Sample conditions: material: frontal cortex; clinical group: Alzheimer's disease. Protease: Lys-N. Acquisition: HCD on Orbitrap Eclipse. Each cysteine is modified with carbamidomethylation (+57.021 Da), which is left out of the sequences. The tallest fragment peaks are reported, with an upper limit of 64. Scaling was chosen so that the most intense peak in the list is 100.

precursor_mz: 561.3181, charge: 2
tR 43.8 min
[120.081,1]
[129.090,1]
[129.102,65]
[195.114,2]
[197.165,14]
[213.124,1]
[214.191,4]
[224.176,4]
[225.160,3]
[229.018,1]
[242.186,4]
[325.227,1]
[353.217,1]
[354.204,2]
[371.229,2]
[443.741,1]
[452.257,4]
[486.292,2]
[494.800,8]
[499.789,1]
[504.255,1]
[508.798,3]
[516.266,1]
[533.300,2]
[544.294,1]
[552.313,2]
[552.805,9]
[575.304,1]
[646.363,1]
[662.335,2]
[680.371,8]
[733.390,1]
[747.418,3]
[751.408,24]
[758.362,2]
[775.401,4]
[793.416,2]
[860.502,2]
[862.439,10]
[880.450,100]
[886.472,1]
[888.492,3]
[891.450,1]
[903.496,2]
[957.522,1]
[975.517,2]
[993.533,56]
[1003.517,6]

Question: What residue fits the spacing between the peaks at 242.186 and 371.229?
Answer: Here the gap is 129.043, a match for glutamate (E) with its residue mass of 129.043.

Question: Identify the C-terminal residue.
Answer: S = serine.

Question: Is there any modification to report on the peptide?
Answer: No, nothing to report.

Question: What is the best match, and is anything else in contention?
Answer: KIEAFRASLS
Match probability: 0.99

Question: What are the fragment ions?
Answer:
imm(F) 120.081
a2+ 214.191
b2-H2O+ 224.176
b2-NH3+ 225.160
b2+ 242.186
b3-H2O+ 353.217
b3-NH3+ 354.204
b3+ 371.229
b8-NH3++ 443.741
b8++ 452.257
b9-H2O++ 499.789
internal-EAFR 504.255
b9++ 508.798
y5+ 533.300
parent-H2O++ 552.313
parent-NH3++ 552.805
y6+ 680.371
y7-H2O+ 733.390
y7+ 751.408
y8-H2O+ 862.439
y8+ 880.450
b8-NH3+ 886.472
b8+ 903.496
y9-H2O+ 975.517
y9+ 993.533

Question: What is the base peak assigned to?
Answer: That peak, m/z 880.450, is y8+: the last 8 residues (EAFRASLS), charge 1+.

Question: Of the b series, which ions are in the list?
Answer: b2, b3, b8 and b9.

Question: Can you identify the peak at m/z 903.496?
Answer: m/z 903.496 is identified as b8+, representing the first 8 residues (KIEAFRAS), charge 1+.